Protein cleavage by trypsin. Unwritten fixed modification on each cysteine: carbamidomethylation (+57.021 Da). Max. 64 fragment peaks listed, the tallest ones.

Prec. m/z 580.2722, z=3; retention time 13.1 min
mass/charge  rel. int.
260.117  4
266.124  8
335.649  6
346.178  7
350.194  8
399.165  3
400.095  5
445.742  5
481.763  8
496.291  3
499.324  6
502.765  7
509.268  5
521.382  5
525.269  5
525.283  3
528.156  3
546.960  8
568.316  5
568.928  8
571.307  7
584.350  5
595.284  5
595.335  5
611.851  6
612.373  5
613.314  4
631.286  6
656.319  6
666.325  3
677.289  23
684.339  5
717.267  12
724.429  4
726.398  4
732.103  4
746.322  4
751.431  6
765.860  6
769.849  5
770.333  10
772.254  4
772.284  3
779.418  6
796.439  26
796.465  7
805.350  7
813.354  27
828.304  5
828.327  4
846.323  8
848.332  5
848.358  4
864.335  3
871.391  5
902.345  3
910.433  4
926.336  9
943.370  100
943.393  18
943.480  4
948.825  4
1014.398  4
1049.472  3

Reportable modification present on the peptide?
Yes. What should be reported: phosphorylation on Y12.

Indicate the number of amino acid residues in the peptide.
A total of 15 residues.

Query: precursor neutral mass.
It is 1737.795 Da, since (m/z − 1.00728) × 3 gives that value.

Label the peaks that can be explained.
y5 717.267
y6 846.323
y7 943.370
y8 1014.398
y11²⁺ 677.289
y13²⁺ 769.849
y14²⁺ 813.354
b8 796.439
y6-H2O 828.304
y7-NH3 926.336
b8-NH3 779.418
b10-H2O²⁺ 502.765

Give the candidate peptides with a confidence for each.
1) LSGKPQNAPEGY(+79.97)QNR (prob. 99%)